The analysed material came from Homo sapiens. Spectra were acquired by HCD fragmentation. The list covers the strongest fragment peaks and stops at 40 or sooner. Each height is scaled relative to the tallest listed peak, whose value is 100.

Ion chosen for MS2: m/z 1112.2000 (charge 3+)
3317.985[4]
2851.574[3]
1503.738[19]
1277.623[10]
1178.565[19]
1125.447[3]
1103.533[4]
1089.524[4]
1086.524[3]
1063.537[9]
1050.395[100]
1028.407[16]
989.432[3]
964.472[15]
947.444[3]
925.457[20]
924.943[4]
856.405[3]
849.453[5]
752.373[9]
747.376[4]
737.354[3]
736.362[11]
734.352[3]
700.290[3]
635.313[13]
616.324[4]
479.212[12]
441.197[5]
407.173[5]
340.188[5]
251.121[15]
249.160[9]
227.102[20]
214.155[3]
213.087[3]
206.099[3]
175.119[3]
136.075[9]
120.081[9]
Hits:
- YLPEIMNDGLTNQINNPEVDVDITRPDTF picked at isotope +1: 0.30
- YLPEIMNDGLTNQINN[+0.9840]PEVDVDITRPDTF: 0.15
- YLPEIMNDGLTN[+0.9840]QINNPEVDVDITRPDTF: 0.15
- YLPEIMN[+0.9840]DGLTNQINNPEVDVDITRPDTF: 0.10
Observed mass: 3333.578 Da (M+1 peak)
Fragment assignments, assuming the first: 120.081 -> immonium F | 136.075 -> immonium Y | 249.160 -> a2 | 340.188 -> LPE internal | 441.197 -> PEVD internal | 479.212 -> y4 | 616.324 -> b5 | 635.313 -> y5 | 736.362 -> y6 | 747.376 -> b6 | 752.373 -> y13^2 | 849.453 -> y7 | 947.444 -> y8-NH3 | 964.472 -> y8 | 1063.537 -> y9 | 1178.565 -> y10 | 1277.623 -> y11 | 1503.738 -> y13